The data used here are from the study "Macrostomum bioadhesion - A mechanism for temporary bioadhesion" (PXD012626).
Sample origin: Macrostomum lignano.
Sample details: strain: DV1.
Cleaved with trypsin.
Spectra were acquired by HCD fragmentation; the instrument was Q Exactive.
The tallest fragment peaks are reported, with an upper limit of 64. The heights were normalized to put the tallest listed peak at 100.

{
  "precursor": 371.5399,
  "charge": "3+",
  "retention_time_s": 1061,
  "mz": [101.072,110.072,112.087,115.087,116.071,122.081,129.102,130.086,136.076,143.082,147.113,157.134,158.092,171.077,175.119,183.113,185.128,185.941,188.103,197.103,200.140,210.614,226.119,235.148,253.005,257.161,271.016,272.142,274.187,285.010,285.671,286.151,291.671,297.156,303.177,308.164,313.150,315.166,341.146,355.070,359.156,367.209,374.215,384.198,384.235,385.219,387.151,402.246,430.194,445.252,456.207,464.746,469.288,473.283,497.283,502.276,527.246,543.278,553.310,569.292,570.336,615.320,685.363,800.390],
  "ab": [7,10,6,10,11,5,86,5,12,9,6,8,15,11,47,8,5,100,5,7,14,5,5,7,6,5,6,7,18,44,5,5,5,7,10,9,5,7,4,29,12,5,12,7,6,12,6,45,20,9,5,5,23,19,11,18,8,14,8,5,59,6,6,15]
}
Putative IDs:
* IAKDDPAQVR 0.99
Mass error: -0.6 ppm | Matched intensity: 40% | Bond coverage: 8 of 9 | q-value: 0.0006 | Neutral mass: 1111.598 Da | Residues whose order the peaks leave open: I1-A2
Explained peaks: {"imm. Q": 101.072, "imm. R-NH3": 112.087, "a2": 157.134, "y1-NH3": 158.092, "y1": 175.119, "b2": 185.128, "y2-NH3": 257.161, "b5++": 272.142, "y2": 274.187, "y5++": 285.671, "int(PAQ)": 297.156, "int(AKD)": 315.166, "int(KDD)": 359.156, "y3-H2O": 384.235, "y3-NH3": 385.219, "y3": 402.246, "int(AKDD)": 430.194, "int(KDDP)": 456.207, "y8++": 464.746, "y4": 473.283, "b5": 543.278, "y5-NH3": 553.310, "y5": 570.336, "y6": 685.363, "y7": 800.390}